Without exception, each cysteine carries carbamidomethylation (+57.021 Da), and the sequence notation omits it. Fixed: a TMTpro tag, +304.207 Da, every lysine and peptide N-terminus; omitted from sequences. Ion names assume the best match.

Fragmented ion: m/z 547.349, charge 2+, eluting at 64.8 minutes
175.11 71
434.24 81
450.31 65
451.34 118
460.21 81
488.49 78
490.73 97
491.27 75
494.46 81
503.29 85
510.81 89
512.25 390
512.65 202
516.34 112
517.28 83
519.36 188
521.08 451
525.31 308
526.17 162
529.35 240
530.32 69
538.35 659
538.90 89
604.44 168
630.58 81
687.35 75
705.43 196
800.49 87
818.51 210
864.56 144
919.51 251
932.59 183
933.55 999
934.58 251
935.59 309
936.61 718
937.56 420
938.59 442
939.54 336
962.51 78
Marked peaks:
175.11	y1
491.27	b2
538.35	parent-H2O++
604.44	b3
687.35	b4-H2O
705.43	b4
800.49	b5-H2O
818.51	b5
919.51	b6
First choice: SVLTLTR
Est. probability: 95%
Close rivals: n/a
Modifications: only the fixed ones; Matched intensity: 20%; Bond coverage: 5 of 6; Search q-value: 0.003; Neutral mass: 1092.683 Da; Residues the ladder does not order: S1-V2

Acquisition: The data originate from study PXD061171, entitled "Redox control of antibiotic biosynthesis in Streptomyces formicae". The sample derives from Streptomyces formicae. Recorded for this sample: material: whole-cell biomass; medium: SFM agar; time: 5 days growth. Protease for the digest: trypsin. Fragment spectra were generated by CID and measured on Orbitrap Eclipse. Fragments were measured at unit resolution, so match them within 0.5 m/z.